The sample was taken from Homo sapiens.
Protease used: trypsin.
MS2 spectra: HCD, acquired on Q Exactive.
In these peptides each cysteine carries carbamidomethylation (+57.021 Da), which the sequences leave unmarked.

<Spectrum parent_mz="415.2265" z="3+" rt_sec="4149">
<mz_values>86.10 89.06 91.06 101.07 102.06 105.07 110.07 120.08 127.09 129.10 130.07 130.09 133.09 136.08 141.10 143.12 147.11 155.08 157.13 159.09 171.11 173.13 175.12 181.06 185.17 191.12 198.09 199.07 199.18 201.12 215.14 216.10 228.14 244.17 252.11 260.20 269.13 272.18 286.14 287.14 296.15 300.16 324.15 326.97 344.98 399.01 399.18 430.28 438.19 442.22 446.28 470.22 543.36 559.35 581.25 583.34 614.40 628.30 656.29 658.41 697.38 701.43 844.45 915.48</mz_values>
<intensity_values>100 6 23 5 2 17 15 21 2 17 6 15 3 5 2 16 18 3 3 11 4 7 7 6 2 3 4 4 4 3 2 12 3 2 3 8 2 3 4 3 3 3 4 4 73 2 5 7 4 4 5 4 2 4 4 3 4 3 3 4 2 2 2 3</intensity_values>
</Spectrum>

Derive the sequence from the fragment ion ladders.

From precursor m/z 415.2265 and charge 3+, the neutral mass comes to 1242.658 Da.

y ions: C-terminus first, starting mass water plus a proton (19.018):
y1 147.11: +128.09 = K
y2 260.20: +113.09 = L/I
y3 446.28: +186.08 = W
y4 583.34: +137.06 = H
y5 697.38: +114.04 = N
y6 844.45: +147.07 = F
y7 915.48: +71.03 = A
Gap from the last y ion to MH+: 328.18 = a gap that this step does not resolve

What the steps support is (328.18 Da)AFNHWLK; they leave the rest open. L = Leu or Ile.

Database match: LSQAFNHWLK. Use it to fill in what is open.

Gap 328.18 -> LSQ (328.175)
Its calculated mass is 1242.651 Da, and the precursor gives 1242.658.

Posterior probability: 0.99
What each peak is:
86.10 immonium L/I
120.08 immonium F
147.11 y1
129.10 y1-H2O
130.09 y1-NH3
110.07 immonium H
159.09 immonium W
260.20 y2
173.13 a2
101.07 immonium Q
446.28 y3
399.18 internal-FNH
438.19 internal-NHW
470.22 internal-AFNH
287.14 internal-SQA
583.34 y4
201.12 b2
915.48 y7
844.45 y6
697.38 y5
269.13 internal-SQA-H2O